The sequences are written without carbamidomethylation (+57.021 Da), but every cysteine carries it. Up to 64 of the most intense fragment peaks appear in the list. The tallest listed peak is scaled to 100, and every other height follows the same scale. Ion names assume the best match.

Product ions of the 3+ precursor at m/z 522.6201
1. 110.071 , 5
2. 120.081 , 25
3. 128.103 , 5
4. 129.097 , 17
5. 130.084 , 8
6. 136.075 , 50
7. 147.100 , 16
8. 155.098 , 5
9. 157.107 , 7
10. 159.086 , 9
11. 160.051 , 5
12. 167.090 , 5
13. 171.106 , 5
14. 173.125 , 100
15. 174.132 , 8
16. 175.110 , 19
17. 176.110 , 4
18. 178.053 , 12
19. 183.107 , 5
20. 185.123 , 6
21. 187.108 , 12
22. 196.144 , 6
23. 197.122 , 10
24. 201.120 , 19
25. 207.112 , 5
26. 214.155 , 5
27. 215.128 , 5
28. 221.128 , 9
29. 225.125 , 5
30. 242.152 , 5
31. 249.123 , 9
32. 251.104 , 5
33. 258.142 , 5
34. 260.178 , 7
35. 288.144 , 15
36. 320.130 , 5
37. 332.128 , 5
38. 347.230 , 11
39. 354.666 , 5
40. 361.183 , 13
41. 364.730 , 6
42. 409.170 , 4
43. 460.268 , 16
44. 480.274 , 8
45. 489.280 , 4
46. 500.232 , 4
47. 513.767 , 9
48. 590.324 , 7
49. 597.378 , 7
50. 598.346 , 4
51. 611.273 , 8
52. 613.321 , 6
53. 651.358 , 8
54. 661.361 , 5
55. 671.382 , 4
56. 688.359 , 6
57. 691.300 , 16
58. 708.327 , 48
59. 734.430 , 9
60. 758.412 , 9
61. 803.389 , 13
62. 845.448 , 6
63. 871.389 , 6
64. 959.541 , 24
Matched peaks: 110.071 immonium H, 120.081 immonium F, 173.125 a2, 201.120 b2, 258.142 b3, 347.230 y3, 480.274 y8 2+, 500.232 int PQHH, 597.378 y5, 613.321 int PQHHI, 734.430 y6, 845.448 y7-NH3, 959.541 y8
Proposed peptide: SLGTFTPQHHISLK 0.90
Formula: C71H112N20O20 | Intensity explained: 32% | Bonds covered: 6 of 13 | From protein: Voltage-gated potassium channel subunit beta-1 (Kcnab1, P63143) | Residues: 49-62 | Organism: Mus musculus | Order taken from the database: S1-L2, T4-T6, P7-Q8, H10-I11, S12-K14

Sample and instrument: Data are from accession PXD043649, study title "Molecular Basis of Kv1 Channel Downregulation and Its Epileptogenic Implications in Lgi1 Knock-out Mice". Sampled organism(s): Mus musculus. Digestion: trypsin. MS/MS acquired on Q Exactive.